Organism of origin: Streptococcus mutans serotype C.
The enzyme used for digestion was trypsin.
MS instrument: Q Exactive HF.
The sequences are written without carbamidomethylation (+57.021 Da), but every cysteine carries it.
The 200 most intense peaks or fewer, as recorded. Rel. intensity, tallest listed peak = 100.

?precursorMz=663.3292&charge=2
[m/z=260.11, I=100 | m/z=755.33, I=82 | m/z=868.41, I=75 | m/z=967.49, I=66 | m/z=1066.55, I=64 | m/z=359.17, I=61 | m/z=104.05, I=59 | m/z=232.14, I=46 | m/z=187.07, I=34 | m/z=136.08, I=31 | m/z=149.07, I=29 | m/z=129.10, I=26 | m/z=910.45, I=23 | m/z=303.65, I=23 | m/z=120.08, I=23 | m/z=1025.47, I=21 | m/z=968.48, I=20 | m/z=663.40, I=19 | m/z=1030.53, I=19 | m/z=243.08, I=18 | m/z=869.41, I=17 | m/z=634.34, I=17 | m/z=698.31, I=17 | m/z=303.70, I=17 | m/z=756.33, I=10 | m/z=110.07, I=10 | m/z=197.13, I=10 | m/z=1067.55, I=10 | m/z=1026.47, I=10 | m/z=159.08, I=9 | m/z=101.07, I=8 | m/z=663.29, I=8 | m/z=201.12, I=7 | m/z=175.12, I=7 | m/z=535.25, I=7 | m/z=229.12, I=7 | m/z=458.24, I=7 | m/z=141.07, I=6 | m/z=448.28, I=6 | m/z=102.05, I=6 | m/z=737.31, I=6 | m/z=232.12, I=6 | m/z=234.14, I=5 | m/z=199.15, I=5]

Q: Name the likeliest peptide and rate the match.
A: MQVVLGYSTDGR
Match confidence: high
Competing matches: none in contention

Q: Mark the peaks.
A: 101.07 (immonium Q) | 104.05 (immonium M) | 136.08 (immonium Y) | 175.12 (y1) | 199.15 (internal VV) | 232.14 (y2) | 243.08 (b2-NH3) | 260.11 (b2) | 359.17 (b3) | 458.24 (b4) | 535.25 (y5) | 698.31 (y6) | 737.31 (y7-H2O) | 755.33 (y7) | 756.33 (y7 iso1) | 868.41 (y8) | 869.41 (y8 iso1) | 967.49 (y9) | 1066.55 (y10) | 1067.55 (y10 iso1)

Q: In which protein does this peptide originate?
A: Osmoprotectant ABC transporter substrate-binding protein (IGS65_007395, A0AAX1K1X3), residues 215 to 226.

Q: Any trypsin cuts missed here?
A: No missed sites.

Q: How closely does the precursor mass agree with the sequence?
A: With a calculated m/z of 663.3295, the error comes to -0.5 ppm.

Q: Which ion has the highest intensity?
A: m/z 260.11 is identified as b2, representing the first 2 residues (MQ), charge 1+.